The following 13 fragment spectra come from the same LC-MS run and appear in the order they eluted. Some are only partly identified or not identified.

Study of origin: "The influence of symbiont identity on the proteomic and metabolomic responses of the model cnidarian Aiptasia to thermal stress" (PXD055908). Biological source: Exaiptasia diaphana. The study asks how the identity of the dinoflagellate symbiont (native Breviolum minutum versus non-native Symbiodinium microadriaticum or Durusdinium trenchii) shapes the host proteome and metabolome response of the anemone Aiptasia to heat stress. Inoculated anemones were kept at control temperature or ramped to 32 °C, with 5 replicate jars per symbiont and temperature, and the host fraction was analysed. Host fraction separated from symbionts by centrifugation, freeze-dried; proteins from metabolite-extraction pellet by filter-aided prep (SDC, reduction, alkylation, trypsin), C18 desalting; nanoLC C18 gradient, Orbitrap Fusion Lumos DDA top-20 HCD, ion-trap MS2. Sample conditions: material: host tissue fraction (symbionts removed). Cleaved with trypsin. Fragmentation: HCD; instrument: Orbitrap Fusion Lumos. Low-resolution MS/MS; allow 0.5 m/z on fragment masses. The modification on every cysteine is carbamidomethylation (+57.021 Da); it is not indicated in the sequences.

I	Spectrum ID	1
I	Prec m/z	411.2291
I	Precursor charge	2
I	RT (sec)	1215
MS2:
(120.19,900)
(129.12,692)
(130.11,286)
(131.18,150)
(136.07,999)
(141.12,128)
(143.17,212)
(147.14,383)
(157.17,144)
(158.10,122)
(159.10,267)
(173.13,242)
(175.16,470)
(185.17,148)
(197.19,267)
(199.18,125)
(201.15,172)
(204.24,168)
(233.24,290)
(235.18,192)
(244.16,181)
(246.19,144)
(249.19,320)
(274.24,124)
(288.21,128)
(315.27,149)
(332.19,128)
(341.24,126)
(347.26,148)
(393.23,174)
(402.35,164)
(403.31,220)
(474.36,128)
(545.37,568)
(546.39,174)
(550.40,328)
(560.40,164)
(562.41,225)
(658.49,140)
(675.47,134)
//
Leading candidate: ASLFAQGK
Probability correct: 90%
Not ruled out: YLAEVAR (prob. 5%)
More than one peptide fits the precursor and some of the fragments.
Fragment ions for the leading candidate:
120.19  immonium F
129.12  y_1-H2O
147.14  y_1
550.40  y_5
159.10  b_2
403.31  y_4
244.16  a_3
204.24  y_2
402.35  parent-H2O++
315.27  y_3-NH3
675.47  b_7
332.19  y_3
141.12  b_2-H2O

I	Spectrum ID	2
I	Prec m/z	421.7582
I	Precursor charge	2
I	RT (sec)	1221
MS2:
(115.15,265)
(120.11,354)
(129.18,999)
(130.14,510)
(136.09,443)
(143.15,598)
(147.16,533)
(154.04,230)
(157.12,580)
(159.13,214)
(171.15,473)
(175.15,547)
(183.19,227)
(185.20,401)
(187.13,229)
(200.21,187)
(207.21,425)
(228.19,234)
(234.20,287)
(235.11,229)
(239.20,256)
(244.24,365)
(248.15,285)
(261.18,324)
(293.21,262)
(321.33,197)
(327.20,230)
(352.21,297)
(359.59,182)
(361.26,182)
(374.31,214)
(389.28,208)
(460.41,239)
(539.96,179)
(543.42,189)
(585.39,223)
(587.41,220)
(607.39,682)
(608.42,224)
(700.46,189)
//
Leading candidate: AALNVINK
Probability correct: 80%
Not ruled out: something else (prob. 20%)
Fragment ions:
129.18  y_1-H2O
143.15  b_2
147.16  y_1
261.18  y_2
352.21  b_4-H2O
115.15  a_2
228.19  a_3
587.41  y_5
374.31  y_3
700.46  y_6

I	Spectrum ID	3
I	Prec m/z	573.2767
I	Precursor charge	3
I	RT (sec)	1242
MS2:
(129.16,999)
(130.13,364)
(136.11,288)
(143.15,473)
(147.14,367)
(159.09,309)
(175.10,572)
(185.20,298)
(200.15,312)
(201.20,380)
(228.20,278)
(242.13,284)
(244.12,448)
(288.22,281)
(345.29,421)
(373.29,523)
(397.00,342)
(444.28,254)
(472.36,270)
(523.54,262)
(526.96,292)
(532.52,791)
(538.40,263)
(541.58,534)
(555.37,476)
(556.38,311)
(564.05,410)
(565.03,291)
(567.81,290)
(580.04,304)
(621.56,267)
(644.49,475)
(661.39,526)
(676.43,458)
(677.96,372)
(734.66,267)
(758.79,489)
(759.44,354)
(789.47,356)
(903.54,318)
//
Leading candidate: DDGRVEEDLERWAK
Probability correct: 65%
Not ruled out: something else (prob. 35%)
Fragment ions:
129.16  y_1-H2O
345.29  y_5++
147.14  y_1
200.15  y_2-H2O
159.09  immonium W
580.04  b_10++
288.22  b_3
523.54  y_8++
444.28  b_4

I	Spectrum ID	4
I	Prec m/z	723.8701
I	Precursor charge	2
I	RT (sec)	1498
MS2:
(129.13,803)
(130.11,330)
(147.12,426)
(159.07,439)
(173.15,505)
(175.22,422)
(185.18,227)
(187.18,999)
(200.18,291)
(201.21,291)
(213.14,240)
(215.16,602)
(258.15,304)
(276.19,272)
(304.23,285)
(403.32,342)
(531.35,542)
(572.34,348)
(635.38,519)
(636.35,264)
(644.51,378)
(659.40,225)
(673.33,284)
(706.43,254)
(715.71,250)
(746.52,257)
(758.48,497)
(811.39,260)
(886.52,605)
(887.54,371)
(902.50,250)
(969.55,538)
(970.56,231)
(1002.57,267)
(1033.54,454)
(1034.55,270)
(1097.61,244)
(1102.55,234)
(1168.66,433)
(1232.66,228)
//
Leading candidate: TLAQM[+15.9949]QNIQVER
Probability correct: 99%
Not ruled out: none close
Fragment ions:
187.18  a_2
886.52  y_7
215.16  b_2
531.35  y_4
758.48  y_6
1033.54  y_8
175.22  y_1
644.51  y_5
887.54  y_7 13C
403.32  y_3
258.15  a_3
304.23  y_2
673.33  y_11++
1034.55  y_8 13C
715.71  parent-NH3++
1232.66  y_10

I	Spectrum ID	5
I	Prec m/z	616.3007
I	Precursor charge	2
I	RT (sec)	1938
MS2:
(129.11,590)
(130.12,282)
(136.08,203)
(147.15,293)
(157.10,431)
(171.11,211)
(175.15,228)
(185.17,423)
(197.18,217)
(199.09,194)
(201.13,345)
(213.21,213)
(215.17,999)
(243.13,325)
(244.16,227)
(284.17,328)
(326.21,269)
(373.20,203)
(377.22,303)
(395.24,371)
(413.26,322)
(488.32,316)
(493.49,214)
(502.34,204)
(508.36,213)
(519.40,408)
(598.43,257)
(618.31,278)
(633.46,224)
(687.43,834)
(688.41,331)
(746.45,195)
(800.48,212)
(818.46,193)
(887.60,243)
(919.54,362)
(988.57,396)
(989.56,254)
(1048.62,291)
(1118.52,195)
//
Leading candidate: no confident match

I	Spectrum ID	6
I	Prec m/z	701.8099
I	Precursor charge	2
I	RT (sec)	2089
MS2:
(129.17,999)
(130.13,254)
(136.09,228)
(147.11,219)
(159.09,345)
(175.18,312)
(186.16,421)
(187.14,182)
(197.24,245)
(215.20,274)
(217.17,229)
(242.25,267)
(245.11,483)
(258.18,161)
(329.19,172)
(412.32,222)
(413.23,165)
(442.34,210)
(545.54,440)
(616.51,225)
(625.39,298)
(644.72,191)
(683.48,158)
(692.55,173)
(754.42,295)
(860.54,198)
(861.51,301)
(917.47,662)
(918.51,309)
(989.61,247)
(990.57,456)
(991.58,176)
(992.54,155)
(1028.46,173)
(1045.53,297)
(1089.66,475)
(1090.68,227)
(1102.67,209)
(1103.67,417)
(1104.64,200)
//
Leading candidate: DELQYESAYER
Probability correct: 98%
Not ruled out: none close
Fragment ions:
917.47  y_7
245.11  b_2
175.18  y_1
918.51  y_7 13C
625.39  y_5
1045.53  y_8
754.42  y_6
217.17  a_2
136.09  immonium Y
1028.46  y_8-NH3

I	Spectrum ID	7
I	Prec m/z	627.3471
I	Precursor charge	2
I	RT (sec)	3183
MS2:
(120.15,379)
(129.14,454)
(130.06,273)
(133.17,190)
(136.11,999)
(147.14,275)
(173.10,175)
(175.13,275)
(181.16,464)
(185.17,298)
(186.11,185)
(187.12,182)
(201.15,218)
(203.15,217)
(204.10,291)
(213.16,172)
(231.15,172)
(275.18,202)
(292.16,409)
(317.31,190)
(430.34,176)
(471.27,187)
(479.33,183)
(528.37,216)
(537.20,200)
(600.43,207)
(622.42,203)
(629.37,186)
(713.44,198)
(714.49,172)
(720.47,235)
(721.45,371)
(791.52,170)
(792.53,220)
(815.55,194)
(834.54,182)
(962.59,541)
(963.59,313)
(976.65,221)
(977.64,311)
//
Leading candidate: YQFNTGLIIGK
Probability correct: 99%
Not ruled out: none close
Fragment ions:
962.59  y_9
129.14  y_1-H2O
292.16  b_2
120.15  immonium F
963.59  y_9 13C
204.10  y_2
147.14  y_1
600.43  y_6
275.18  b_2-NH3
815.55  y_8
317.31  y_3
430.34  y_4

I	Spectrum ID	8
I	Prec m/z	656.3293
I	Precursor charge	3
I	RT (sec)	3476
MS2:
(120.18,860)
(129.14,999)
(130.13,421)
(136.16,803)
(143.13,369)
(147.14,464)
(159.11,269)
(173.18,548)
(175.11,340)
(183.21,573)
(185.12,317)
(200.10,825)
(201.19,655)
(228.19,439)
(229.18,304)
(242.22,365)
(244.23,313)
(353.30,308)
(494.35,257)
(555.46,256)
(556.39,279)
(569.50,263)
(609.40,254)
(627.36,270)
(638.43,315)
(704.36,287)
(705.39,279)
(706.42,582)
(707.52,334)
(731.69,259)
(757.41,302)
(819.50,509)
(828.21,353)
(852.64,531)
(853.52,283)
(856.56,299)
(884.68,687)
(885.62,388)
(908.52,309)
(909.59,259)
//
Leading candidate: no confident match

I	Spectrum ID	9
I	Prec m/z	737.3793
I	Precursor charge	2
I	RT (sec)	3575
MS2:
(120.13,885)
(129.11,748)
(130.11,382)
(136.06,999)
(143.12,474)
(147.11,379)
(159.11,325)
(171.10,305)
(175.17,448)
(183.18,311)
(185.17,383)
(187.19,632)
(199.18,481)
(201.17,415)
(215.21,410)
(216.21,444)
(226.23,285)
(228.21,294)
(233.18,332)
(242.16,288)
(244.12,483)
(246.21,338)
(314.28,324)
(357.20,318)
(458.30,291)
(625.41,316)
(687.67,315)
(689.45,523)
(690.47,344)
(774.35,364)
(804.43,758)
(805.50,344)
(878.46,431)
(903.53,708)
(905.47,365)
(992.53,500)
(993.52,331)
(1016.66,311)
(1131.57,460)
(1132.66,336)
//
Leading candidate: TLQDLVDSEINAR
Probability correct: 99%
Not ruled out: none close
Fragment ions:
804.43  y_7
903.53  y_8
187.19  a_2
689.45  y_6
1131.57  y_10
175.17  y_1
215.21  b_2
805.50  y_7 13C
246.21  y_2
1132.66  y_10 13C
1016.66  y_9
228.21  y_2-H2O
458.30  b_4

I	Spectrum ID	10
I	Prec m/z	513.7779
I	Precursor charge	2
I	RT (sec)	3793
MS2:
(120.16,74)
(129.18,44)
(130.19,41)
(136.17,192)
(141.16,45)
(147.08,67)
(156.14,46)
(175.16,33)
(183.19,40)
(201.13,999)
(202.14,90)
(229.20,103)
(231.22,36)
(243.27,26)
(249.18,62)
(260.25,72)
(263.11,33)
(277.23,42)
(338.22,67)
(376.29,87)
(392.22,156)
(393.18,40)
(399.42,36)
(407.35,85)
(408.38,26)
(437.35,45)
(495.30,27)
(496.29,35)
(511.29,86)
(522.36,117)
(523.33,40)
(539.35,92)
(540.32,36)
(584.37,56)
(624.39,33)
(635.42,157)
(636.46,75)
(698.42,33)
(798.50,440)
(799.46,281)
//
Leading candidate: DIYLDFIK
Probability correct: 90%
Not ruled out: none close
Fragment ions:
201.13  a_2
798.50  y_6
799.46  y_6 13C
136.17  immonium Y
635.42  y_5
392.22  b_3
522.36  y_4
229.20  b_2
407.35  y_3
636.46  y_5 13C
120.16  immonium F
260.25  y_2
147.08  y_1
129.18  y_1-H2O
523.33  y_4 13C
393.18  b_3 13C
408.38  y_3 13C
243.27  y_2-NH3

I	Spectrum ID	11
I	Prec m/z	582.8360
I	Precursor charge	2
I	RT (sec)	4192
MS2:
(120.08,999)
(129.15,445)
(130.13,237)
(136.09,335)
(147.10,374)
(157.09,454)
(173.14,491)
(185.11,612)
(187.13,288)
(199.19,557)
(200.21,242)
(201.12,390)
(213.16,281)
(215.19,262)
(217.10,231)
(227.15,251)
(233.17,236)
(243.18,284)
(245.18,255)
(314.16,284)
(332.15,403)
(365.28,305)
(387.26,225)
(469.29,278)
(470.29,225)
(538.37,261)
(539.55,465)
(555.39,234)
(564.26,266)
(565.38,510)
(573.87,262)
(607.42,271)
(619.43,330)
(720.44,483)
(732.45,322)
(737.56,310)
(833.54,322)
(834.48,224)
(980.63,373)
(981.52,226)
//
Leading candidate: SPFLLEIFAK
Probability correct: 99%
Not ruled out: none close
Fragment ions:
120.08  immonium F
185.11  b_2
720.44  y_6
539.55  y_9++
157.09  a_2
129.15  y_1-H2O
332.15  b_3
147.10  y_1
980.63  y_8
833.54  y_7
365.28  y_3
314.16  b_3-H2O
607.42  y_5
573.87  parent-H2O++
981.52  y_8 13C
834.48  y_7 13C

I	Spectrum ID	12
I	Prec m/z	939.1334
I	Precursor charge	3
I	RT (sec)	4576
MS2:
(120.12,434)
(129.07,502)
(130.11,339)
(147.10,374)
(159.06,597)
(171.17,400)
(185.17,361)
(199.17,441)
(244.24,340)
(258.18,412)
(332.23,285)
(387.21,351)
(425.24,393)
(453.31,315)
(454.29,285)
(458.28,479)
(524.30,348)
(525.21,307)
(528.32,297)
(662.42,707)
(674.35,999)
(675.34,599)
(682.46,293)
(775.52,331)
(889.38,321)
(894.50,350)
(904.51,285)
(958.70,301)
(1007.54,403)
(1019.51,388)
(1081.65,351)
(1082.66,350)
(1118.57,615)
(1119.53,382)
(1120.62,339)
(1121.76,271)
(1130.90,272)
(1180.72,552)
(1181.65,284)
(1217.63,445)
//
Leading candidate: KPPVFLQVGDVVECEVDEIGCIANK
Probability correct: 90%
Not ruled out: none close
Fragment ions:
662.42  y_6
1118.57  y_10
1180.72  b_11
129.07  y_1-H2O
120.12  immonium F
1019.51  y_9
1119.53  y_10 13C
147.10  y_1
1081.65  b_10
775.52  y_7
682.46  b_6
332.23  y_3
904.51  y_8
1181.65  b_11 13C

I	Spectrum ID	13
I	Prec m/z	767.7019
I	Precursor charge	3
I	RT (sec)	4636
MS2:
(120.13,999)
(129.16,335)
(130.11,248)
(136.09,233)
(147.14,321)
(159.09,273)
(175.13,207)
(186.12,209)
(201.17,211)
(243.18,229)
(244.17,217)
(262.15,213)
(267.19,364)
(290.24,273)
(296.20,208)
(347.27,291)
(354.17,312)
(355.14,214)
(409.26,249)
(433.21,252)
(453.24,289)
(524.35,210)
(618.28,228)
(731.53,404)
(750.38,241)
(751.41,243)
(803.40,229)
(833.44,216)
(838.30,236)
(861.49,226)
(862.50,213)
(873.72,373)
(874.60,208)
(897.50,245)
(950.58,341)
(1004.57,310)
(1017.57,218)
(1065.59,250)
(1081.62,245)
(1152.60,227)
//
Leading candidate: FFNFANVLDDWAGKVESGER
Probability correct: 75%
Not ruled out: something else (prob. 25%)
Fragment ions:
120.13  immonium F
731.53  y_13++
873.72  y_16++
267.19  a_2
159.09  immonium W
409.26  b_3
838.30  y_15++
861.49  y_8
175.13  y_1